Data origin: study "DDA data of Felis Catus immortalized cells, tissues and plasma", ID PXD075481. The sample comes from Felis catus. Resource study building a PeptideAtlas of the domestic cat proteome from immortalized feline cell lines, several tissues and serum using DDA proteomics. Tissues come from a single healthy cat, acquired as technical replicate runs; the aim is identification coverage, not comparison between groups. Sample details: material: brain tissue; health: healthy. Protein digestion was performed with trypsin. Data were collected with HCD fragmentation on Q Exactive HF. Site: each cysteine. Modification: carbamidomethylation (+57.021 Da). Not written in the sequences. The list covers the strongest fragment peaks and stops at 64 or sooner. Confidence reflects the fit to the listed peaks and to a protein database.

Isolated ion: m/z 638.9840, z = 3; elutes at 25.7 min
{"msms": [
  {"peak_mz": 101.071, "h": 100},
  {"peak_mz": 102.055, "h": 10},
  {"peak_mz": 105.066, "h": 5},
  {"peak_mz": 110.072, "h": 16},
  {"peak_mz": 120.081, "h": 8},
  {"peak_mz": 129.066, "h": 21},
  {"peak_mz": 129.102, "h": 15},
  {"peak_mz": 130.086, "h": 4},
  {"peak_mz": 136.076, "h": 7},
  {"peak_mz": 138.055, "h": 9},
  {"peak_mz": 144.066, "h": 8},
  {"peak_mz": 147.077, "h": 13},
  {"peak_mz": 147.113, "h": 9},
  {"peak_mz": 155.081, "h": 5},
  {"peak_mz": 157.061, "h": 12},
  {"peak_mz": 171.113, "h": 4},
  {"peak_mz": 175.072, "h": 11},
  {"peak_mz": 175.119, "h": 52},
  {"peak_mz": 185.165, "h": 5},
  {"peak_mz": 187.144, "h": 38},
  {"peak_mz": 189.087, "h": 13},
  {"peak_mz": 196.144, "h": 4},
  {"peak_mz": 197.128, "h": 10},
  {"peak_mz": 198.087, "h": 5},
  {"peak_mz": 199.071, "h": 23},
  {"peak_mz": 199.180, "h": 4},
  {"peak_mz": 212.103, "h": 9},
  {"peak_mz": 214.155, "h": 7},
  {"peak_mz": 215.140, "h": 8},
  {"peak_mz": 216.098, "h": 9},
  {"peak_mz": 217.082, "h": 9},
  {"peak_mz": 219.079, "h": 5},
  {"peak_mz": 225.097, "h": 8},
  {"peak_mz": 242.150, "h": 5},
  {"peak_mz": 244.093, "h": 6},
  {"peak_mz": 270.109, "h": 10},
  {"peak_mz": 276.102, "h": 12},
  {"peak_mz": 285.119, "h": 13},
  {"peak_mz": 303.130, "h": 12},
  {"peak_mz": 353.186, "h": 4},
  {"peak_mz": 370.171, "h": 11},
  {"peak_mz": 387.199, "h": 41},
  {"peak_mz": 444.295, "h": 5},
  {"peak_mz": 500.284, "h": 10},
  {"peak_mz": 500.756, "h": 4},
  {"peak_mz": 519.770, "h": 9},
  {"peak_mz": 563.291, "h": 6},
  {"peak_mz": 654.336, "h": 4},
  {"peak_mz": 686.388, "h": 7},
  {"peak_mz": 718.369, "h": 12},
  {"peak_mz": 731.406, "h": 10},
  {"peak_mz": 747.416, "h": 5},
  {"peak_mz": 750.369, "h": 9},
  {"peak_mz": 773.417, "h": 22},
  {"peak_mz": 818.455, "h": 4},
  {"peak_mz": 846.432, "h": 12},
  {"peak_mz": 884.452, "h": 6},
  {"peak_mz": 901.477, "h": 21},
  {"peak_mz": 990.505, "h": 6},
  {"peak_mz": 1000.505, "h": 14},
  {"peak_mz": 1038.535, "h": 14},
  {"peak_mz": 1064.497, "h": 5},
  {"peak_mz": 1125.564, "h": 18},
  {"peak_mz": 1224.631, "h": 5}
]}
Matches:
- SSQIGAM(ox)VSHQSSVIPDR: secure, 99%
Modified residues: oxidation on M7 | Elemental formula: C78H131N25O29S | Calculated mass: 1913.9265 Da | Bond coverage: 12 of 17 | Source protein: pyridoxal 5'-phosphate synthase (PNPO, A0ABI8AJ43) | Position in protein: 163-180 | Organism: Felis catus | Measured neutral mass: 1913.930 Da
Assignments: 101.071 is Imm-Q, 110.072 is Imm-H, 147.077 is a2, 157.061 is b2-H2O, 175.072 is b2, 175.119 is y1, 242.150 is IGA internal, 276.102 is GAM(ox) internal, 285.119 is b3-H2O, 303.130 is b3, 370.171 is y3-NH3, 387.199 is y3, 500.284 is y4, 519.770 is y9^2, 563.291 is y10^2, 686.388 is y6, 718.369 is y14-CH4SO^2, 750.369 is y14^2, 773.417 is y7, 884.452 is y8-NH3, 901.477 is y8, 1038.535 is y9, 1125.564 is y10, 1224.631 is y11